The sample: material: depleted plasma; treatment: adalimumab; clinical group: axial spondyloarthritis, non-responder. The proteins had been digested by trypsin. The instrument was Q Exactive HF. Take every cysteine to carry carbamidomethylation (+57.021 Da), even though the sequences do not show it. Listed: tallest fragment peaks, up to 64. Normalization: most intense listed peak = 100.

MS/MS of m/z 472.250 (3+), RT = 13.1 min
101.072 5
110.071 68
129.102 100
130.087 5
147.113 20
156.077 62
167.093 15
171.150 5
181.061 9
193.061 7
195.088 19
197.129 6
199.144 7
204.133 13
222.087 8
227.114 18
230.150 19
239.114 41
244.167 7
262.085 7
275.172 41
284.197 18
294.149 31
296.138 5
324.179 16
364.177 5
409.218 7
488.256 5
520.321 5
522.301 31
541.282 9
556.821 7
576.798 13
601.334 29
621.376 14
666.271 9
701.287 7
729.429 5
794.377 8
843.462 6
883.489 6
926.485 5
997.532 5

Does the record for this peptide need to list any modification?
Yes. Modification(s): oxidation on M11.

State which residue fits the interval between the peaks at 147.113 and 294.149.
The separation is 147.036, consistent with methionine (M) with oxidation at residue mass 147.035.

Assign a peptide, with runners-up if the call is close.
  THGLLVKQEDM[+15.9949]K (0.99)

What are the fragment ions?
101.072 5 Q immonium
110.071 68 H immonium
129.102 100 y1-H2O
130.087 5 y1-NH3
147.113 20 y1
156.077 62 ?
167.093 15 ?
171.150 5 ?
181.061 9 ?
193.061 7 ?
195.088 19 ?
197.129 6 ?
199.144 7 ?
204.133 13 ?
222.087 8 ?
227.114 18 ?
230.150 19 y2-CH4SO
239.114 41 b2
244.167 7 ?
262.085 7 ?
275.172 41 ?
284.197 18 GLL internal
294.149 31 y2
296.138 5 b3
324.179 16 ?
364.177 5 ?
409.218 7 b4
488.256 5 ?
520.321 5 ?
522.301 31 b5
541.282 9 ?
556.821 7 ?
576.798 13 ?
601.334 29 ?
621.376 14 b6
666.271 9 y5
701.287 7 ?
729.429 5 ?
794.377 8 y6
843.462 6 ?
883.489 6 ?
926.485 5 ?
997.532 5 ?